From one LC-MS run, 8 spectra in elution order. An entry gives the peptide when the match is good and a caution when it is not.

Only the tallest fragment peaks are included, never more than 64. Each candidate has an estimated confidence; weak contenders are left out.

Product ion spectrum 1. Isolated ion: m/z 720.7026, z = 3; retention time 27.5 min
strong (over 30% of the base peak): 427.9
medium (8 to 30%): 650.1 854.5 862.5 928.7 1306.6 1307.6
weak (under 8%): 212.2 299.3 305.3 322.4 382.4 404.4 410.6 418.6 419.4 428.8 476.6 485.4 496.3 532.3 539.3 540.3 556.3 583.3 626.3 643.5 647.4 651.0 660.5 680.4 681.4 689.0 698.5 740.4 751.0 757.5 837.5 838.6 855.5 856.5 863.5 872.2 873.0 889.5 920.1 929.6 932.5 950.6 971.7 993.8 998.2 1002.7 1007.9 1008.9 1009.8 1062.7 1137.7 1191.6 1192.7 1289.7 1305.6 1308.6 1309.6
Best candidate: [iTRAQ8plex]-LNQSDSIEDPNSPAGRR, 99%
Molecular formula: C81[13C]7H146N29[15N]O33 | Calculated monoisotopic mass: 2159.0874 Da | Precursor mass error: -0.7 ppm
Fragment ions: 322.4 [y6++]; 427.9 [y8++]; 485.4 [y9++]; 532.3 [b2]; 539.3 [y5-NH3]; 540.3 [y5-NH3 M+1]; 556.3 [y5]; 626.3 [y6-NH3]; 650.1 [y12++]; 660.5 [b3]; 698.5 [y13-H2O++]; 740.4 [y7-NH3]; 837.5 [y8-NH3]; 838.6 [y8-NH3 M+1]; 854.5 [y8]; 855.5 [y8 M+1]; 862.5 [b5]; 863.5 [b5 M+1]; 872.2 [y16++]; 1191.6 [b8]; 1192.7 [b8 M+1]; 1289.7 [b9-NH3]; 1306.6 [b9]; 1307.6 [b9 M+1]

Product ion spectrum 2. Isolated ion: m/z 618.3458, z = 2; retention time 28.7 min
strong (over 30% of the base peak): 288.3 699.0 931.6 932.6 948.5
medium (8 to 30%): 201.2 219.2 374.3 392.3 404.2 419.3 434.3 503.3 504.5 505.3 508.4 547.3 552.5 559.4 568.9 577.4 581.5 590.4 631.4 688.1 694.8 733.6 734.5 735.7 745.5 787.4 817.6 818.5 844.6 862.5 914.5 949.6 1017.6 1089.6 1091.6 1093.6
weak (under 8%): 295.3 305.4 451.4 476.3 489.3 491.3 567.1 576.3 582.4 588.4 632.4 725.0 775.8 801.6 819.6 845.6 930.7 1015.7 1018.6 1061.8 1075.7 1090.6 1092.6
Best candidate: [iTRAQ8plex]-SVLEEAQR, 90%
Molecular formula: C45[13C]7H90N15[15N]O18 | Calculated monoisotopic mass: 1234.6824 Da | Precursor mass error: -4.3 ppm
Fragment ions: 374.3 [y3]; 392.3 [b1]; 491.3 [b2]; 503.3 [y4]; 576.3 [a3]; 733.6 [b4]; 745.5 [y6]; 844.6 [y7]; 862.5 [b5]; 1061.8 [b7]

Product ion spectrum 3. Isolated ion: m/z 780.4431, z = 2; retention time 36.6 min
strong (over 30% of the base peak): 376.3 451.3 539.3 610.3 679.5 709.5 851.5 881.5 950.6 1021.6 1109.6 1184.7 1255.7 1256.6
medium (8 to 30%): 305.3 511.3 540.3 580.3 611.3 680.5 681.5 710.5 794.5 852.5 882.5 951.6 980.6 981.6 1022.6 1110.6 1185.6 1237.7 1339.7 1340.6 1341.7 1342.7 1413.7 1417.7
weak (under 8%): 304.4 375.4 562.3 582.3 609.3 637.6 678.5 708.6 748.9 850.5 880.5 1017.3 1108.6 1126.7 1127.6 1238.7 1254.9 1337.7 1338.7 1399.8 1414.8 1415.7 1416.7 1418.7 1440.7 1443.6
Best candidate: [iTRAQ8plex]-AYAVGDVEK[iTRAQ8plex], 99%
Molecular formula: C56[13C]14H114N16[15N]2O21 | Calculated monoisotopic mass: 1558.8816 Da | Precursor mass error: -6.4 ppm
Fragment ions: 376.3 [b1]; 451.3 [y1]; 511.3 [a2 or y7++]; 539.3 [b2]; 540.3 [b2 M+1]; 562.3 [y2-H2O]; 580.3 [y2]; 582.3 [a3]; 610.3 [b3]; 611.3 [b3 M+1]; 679.5 [y3]; 680.5 [y3 M+1]; 709.5 [b4]; 710.5 [b4 M+1]; 794.5 [y4]; 851.5 [y5]; 852.5 [y5 M+1]; 881.5 [b6]; 882.5 [b6 M+1]; 950.6 [y6]; 951.6 [y6 M+1]; 980.6 [b7]; 981.6 [b7 M+1]; 1021.6 [y7]; 1022.6 [y7 M+1]; 1109.6 [b8]; 1110.6 [b8 M+1]; 1184.7 [y8]; 1185.6 [y8 M+1]

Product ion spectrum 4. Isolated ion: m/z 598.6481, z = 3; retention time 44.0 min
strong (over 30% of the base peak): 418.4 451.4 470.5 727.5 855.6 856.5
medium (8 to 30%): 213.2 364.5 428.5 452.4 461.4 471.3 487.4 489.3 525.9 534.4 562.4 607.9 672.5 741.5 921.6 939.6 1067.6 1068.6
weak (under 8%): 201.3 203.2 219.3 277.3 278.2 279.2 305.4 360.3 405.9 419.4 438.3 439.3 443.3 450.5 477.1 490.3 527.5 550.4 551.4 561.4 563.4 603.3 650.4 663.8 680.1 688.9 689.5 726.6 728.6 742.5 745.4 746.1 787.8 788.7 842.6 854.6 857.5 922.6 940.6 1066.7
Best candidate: [iTRAQ8plex]-LC[Carbamidomethyl]YNPDFEK[iTRAQ8plex], 99%
Molecular formula: C67[13C]14H124N18[15N]2O23S | Calculated monoisotopic mass: 1792.9279 Da | Precursor mass error: -3.0 ppm
Fragment ions: 364.5 [y3++]; 418.4 [b1]; 428.5 [b4++]; 451.4 [y1]; 452.4 [y1 M+1]; 461.4 [y5-H2O++]; 470.5 [y5++]; 527.5 [y6++]; 534.4 [b6++]; 550.4 [a2]; 562.4 [y2-H2O]; 607.9 [b7++]; 672.5 [b8++]; 688.9 [y8++]; 727.5 [y3]; 728.6 [y3 M+1]; 741.5 [b3]; 742.5 [b3 M+1]; 842.6 [y4]; 855.6 [b4]; 856.5 [b4 M+1]; 921.6 [y5-H2O]; 939.6 [y5]; 940.6 [y5 M+1]; 1067.6 [b6]; 1068.6 [b6 M+1]

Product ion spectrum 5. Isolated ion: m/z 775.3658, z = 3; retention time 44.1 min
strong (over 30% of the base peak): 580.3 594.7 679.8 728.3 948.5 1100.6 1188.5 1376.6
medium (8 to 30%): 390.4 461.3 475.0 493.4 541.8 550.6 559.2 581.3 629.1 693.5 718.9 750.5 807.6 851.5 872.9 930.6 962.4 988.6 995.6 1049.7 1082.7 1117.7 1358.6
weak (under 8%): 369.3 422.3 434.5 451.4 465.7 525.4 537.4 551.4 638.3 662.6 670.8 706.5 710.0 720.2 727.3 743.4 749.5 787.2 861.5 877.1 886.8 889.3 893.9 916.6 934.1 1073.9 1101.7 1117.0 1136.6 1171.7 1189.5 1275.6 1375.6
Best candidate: [iTRAQ8plex]-EM[Oxidation]FPYEASTPTGISASC[Carbamidomethyl]R, 99%
Molecular formula: C92[13C]7H154N25[15N]O34S2 | Calculated monoisotopic mass: 2323.0767 Da | Precursor mass error: -0.5 ppm
Fragment ions: 422.3 [y3]; 434.5 [b1]; 475.0 [y9++]; 493.4 [y4]; 525.4 [y10++]; 580.3 [y5]; 679.8 [b9-H2O++]; 693.5 [y6]; 728.3 [b3]; 750.5 [y7 or y14++]; 807.6 [b12-H2O++ or b4-H2O]; 851.5 [y8]; 872.9 [b13++ or y16++]; 916.6 [b14++]; 930.6 [y9-H2O]; 948.5 [y9]; 988.6 [b5]; 995.6 [b16++]; 1049.7 [y10]; 1117.7 [b6]; 1136.6 [y11]; 1188.5 [b7]; 1189.5 [b7 M+1]; 1275.6 [b8]; 1358.6 [b9-H2O]; 1376.6 [b9]

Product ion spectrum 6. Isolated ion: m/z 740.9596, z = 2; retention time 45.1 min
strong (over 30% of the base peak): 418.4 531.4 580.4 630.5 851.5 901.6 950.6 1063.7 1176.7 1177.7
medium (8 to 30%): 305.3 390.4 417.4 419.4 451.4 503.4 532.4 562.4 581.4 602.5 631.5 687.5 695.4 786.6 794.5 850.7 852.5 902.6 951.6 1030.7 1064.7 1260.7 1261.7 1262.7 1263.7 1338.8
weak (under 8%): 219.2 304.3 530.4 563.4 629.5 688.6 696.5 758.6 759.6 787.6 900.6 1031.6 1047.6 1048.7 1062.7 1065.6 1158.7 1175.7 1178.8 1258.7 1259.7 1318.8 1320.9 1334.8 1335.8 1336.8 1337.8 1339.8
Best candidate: [iTRAQ8plex]-LLVGVDEK[iTRAQ8plex], 99%
Molecular formula: C53[13C]14H117N15[15N]2O19 | Calculated monoisotopic mass: 1479.9122 Da | Precursor mass error: -5.1 ppm
Fragment ions: 390.4 [a1]; 417.4 [y5-H2O++]; 418.4 [b1]; 419.4 [b1 M+1]; 451.4 [y1]; 503.4 [a2]; 531.4 [b2]; 532.4 [b2 M+1]; 562.4 [y2-H2O]; 580.4 [y2]; 581.4 [y2 M+1]; 602.5 [a3]; 630.5 [b3]; 631.5 [b3 M+1]; 687.5 [b4]; 688.6 [b4 M+1]; 695.4 [y3]; 696.5 [y3 M+1]; 758.6 [a5]; 786.6 [b5]; 787.6 [b5 M+1]; 794.5 [y4]; 851.5 [y5]; 852.5 [y5 M+1]; 901.6 [b6]; 902.6 [b6 M+1]; 950.6 [y6]; 951.6 [y6 M+1]; 1030.7 [b7]; 1031.6 [b7 M+1]; 1063.7 [y7]; 1064.7 [y7 M+1]

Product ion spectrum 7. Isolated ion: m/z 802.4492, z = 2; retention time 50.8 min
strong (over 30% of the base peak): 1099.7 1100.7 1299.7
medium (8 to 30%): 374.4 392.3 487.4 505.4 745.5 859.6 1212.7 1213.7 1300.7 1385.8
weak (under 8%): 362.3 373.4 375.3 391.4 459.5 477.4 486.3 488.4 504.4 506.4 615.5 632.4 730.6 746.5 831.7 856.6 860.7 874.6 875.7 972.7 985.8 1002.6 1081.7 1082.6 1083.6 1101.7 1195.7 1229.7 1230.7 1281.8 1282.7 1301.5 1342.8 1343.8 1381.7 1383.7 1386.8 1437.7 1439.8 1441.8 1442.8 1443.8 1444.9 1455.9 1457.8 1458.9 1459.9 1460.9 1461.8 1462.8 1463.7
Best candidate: [iTRAQ8plex]-SLPQELQELSR, 99%
Molecular formula: C62[13C]7H118N19[15N]O23 | Calculated monoisotopic mass: 1602.8884 Da | Precursor mass error: -2.8 ppm
Fragment ions: 375.3 [y3]; 392.3 [b1]; 477.4 [a2]; 486.3 [y4-H2O]; 487.4 [b2-H2O or y4-NH3]; 504.4 [y4]; 505.4 [b2]; 506.4 [b2 M+1]; 632.4 [y5]; 730.6 [b4]; 745.5 [y6]; 746.5 [y6 M+1]; 859.6 [b5]; 860.7 [b5 M+1]; 874.6 [y7]; 875.7 [y7 M+1]; 972.7 [b6]; 1002.6 [y8]; 1081.7 [y9-H2O]; 1099.7 [y9]; 1212.7 [y10]; 1213.7 [y10 M+1]; 1229.7 [b8]; 1230.7 [b8 M+1]; 1342.8 [b9]; 1343.8 [b9 M+1]

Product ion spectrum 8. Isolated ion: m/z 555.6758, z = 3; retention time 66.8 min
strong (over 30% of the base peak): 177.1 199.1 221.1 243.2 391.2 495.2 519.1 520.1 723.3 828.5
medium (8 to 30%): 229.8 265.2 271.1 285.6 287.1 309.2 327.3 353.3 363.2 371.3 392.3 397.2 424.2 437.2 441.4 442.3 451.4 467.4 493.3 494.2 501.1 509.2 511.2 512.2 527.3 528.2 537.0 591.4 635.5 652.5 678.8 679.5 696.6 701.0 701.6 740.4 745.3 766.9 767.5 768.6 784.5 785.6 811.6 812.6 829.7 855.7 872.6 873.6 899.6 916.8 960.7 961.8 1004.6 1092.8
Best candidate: [iTRAQ8plex]-HVGALTQLVGPLR, 35%
Fragment ions: 424.2 [y4-H2O]

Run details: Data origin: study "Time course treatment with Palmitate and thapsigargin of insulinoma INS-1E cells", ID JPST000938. Origin (species): Rattus rattus. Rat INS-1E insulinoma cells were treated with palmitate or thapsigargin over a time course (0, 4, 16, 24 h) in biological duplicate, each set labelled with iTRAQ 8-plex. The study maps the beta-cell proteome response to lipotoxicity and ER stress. Protease for the digest: trypsin. Run on LTQ Orbitrap Velos, fragmented with CID. Expect fragment mass errors of up to 0.5 m/z.